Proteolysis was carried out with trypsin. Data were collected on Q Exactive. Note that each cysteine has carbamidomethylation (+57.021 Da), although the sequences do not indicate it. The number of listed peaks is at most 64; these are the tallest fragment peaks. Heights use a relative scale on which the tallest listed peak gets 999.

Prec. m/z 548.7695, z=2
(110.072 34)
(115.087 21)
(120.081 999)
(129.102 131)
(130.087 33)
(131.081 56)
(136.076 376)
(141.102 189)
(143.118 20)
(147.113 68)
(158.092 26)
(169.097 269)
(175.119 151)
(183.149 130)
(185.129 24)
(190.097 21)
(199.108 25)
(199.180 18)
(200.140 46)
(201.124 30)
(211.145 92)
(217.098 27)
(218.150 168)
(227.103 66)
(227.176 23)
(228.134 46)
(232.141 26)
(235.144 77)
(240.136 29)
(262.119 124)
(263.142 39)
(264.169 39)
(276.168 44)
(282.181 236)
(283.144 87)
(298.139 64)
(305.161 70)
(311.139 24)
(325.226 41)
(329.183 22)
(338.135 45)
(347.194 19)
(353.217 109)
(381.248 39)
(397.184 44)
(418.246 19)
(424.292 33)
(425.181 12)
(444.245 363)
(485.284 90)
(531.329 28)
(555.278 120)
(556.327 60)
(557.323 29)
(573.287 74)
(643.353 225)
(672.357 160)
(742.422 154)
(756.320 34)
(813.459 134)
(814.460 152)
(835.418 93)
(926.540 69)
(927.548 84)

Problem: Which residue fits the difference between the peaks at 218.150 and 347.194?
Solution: The difference is 129.044, which corresponds to glutamate (E), residue mass 129.043.

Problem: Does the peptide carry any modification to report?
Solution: No.

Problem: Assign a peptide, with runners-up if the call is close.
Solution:
- GGFYVEPEAK (high)

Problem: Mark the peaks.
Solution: immonium F (120.081); y1-H2O (129.102); y1-NH3 (130.087); immonium Y (136.076); y1 (147.113); int EP-CO (199.108); y2-H2O (200.140); y2-NH3 (201.124); y2 (218.150); int EP (227.103); b3 (262.119); int FY-CO (283.144); int PEA (298.139); int FY (311.139); y3-H2O (329.183); y3 (347.194); a4 (397.184); b4 (425.181); y4 (444.245); y5-H2O (555.278); y5 (573.287); y6 (672.357); y7 (835.418)

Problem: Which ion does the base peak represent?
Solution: For m/z 120.081, the assignment is immonium F: the immonium ion of phenylalanine.

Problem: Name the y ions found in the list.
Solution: y1, y2, y3, y4, y5, y6 and y7.